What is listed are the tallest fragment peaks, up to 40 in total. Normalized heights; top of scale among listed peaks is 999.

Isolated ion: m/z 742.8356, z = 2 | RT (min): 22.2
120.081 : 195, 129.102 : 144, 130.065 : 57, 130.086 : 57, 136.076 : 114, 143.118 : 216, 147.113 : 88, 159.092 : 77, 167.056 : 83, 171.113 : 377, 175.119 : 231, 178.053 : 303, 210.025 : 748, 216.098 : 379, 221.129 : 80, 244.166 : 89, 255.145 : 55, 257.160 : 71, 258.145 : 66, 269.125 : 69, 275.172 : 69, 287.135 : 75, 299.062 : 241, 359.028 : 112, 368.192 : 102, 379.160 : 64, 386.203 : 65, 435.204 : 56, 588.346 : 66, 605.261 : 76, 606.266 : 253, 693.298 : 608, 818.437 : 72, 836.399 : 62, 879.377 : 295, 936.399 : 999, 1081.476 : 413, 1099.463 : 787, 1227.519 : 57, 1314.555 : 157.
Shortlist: {"VASQYGWSGNMER": "confident"}
PTMs: none; Molecular formula: C63H93N19O21S; Calculated monoisotopic mass: 1483.6514 Da; Precursor error: +3.5 ppm; Matched intensity: 62%; Bonds covered: 9 of 12; Precursor neutral mass: 1483.657 Da; Residues whose order the peaks leave open: V1-A2, G9-N10, M11-E12
Assigned peaks:
120.081 : 195 = ?, 129.102 : 144 = ?, 130.065 : 57 = ?, 130.086 : 57 = ?, 136.076 : 114 = Y immonium, 143.118 : 216 = a2, 147.113 : 88 = ?, 159.092 : 77 = W immonium, 167.056 : 83 = ?, 171.113 : 377 = b2, 175.119 : 231 = y1, 178.053 : 303 = ?, 210.025 : 748 = ?, 216.098 : 379 = int. SQ, 221.129 : 80 = ?, 244.166 : 89 = ?, 255.145 : 55 = ?, 257.160 : 71 = ?, 258.145 : 66 = b3, 269.125 : 69 = ?, 275.172 : 69 = ?, 287.135 : 75 = y2-NH3, 299.062 : 241 = ?, 359.028 : 112 = ?, 368.192 : 102 = b4-H2O, 379.160 : 64 = int. SQY, 386.203 : 65 = b4, 435.204 : 56 = y3, 588.346 : 66 = ?, 605.261 : 76 = y10-H2O²⁺, 606.266 : 253 = y5, 693.298 : 608 = y6, 818.437 : 72 = ?, 836.399 : 62 = ?, 879.377 : 295 = y7, 936.399 : 999 = y8, 1081.476 : 413 = ?, 1099.463 : 787 = y9, 1227.519 : 57 = y10, 1314.555 : 157 = y11.

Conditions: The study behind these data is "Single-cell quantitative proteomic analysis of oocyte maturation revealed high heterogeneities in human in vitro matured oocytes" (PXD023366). The sample under study is from Homo sapiens. Single-cell label-free proteomics compared human oocytes at the germinal vesicle (immature) stage with metaphase II oocytes matured in vitro or in vivo, to describe protein changes during maturation and heterogeneity of in vitro matured oocytes. Several oocytes were often taken from the same donor. Sample conditions: material: oocyte (single cell); time: metaphase II; treatment: in vivo maturation. The proteins underwent trypsin digestion. Spectra were acquired by HCD fragmentation; the instrument was Q Exactive HF.